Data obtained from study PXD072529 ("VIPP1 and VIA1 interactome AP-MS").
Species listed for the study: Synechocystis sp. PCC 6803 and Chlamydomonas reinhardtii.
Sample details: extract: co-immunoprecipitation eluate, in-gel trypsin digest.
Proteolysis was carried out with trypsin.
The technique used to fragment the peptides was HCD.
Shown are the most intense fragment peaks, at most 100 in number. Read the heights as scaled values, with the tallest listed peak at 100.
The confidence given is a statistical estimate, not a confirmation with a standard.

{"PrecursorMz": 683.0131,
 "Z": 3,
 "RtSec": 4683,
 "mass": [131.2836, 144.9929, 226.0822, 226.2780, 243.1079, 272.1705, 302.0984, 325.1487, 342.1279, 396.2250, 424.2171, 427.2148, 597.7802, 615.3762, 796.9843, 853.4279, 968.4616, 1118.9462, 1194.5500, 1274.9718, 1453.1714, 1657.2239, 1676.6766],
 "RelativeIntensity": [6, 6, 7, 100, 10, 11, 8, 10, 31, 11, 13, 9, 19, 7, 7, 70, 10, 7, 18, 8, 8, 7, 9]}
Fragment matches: y2 +PR at 272.1705, y7 at 853.4279, y7^2 at 427.2148, y8 +D at 968.4616, y10 +PE at 1194.5500, y10^2 at 597.7802, b2 +QN at 243.1079, b2-NH3 at 226.0822, b3-NH3 at 325.1487, b4-NH3 at 424.2171, DPE internal at 342.1279
Candidate: QNVVLLADPEDPEAFHPR
Match confidence: probable
Precursor error: +0.2 ppm
Cleavages seen: 5 of 17
Observed mass: 2046.017 Da
Order taken from the database: Q1-N2, V3-D8, P9-E10, P12-H16, P17-R18